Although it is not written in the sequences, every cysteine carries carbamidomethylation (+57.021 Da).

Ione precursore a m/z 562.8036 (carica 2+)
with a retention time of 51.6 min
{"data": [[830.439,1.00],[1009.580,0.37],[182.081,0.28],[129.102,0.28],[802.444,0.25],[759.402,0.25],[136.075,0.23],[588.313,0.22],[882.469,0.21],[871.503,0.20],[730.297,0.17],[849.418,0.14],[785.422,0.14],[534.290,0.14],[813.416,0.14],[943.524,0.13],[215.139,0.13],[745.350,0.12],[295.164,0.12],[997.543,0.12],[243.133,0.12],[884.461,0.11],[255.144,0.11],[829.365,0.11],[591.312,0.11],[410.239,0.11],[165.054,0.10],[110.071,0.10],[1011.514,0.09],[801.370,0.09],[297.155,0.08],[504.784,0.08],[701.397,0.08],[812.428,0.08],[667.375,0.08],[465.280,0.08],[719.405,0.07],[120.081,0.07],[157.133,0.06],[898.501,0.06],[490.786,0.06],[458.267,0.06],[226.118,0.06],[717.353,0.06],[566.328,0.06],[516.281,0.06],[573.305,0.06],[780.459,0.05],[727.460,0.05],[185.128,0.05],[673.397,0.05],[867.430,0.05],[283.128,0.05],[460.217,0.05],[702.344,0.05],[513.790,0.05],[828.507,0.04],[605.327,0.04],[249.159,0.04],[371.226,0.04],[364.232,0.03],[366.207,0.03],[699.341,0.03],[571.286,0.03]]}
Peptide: LEKYPQAIY 0.99
PTMs: none
Mass error: +1.1 ppm
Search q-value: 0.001
Neutral mass: 1123.593 Da
Order not shown by the fragments: P5-Q6
Ion assignments:
ion	m/z
y1	182.081
y2	295.164
y5	591.312
y7	882.469
y8	1011.514
b2	243.133
b3	371.226
b4	534.290
b6	759.402
b7	830.439
b8	943.524
b4-H2O	516.281
b7-H2O	812.428
b7-NH3	813.416
a2	215.139
a7	802.444
internal-AI-CO	157.133
internal-AI	185.128
internal-PQ	226.118
internal-PQA	297.155
internal-PQAI	410.239
internal-YPQA	460.217
Imm-Y	136.075

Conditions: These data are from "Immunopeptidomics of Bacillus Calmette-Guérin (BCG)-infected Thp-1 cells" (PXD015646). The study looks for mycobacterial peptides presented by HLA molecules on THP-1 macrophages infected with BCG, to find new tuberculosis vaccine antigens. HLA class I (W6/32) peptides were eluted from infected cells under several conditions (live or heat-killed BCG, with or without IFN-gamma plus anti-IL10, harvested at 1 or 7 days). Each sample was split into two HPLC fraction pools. Recorded for this sample: organism: Homo sapiens infected with Mycobacterium bovis BCG; strain: THP-1; material: macrophage-like cells (PMA-differentiated); treatment: infection with BCG-GFP; extract: HLA class I-bound peptides (W6/32 immunoprecipitation); fraction: pooled odd HPLC fractions. Protease: none. Analysis was carried out on Orbitrap Fusion Lumos.